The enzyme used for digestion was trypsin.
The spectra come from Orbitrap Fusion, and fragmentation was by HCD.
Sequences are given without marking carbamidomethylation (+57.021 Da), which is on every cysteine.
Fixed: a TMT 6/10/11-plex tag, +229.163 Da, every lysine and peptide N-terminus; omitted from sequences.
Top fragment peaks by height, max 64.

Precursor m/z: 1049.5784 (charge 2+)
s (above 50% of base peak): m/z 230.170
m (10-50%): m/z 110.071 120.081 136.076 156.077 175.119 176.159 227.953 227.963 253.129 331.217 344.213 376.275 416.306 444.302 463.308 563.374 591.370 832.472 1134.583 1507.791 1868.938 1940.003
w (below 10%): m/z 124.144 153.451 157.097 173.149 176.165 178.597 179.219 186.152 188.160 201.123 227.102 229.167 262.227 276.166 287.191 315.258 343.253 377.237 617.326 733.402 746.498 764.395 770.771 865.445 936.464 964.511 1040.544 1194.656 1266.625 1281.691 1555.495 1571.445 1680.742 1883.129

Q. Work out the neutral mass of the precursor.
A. Neutral mass = 2 × (m/z − 1.00728) = 2097.142 Da.

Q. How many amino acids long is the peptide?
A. 15 residues in total.

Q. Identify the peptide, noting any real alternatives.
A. {"TIFPESTEMSGLISK": 0.99}

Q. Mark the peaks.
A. intact tag (230.17), y_1 (376.28), b_1 (331.22), b_2 (444.30), y_2 (463.31), b_3 (591.37), b_8 (1134.58), y_12 (1507.79), a_3 (563.37), immonium F (120.08), a_2 (416.31), y_9 (1194.66), y_5 (746.50), y_10 (1281.69)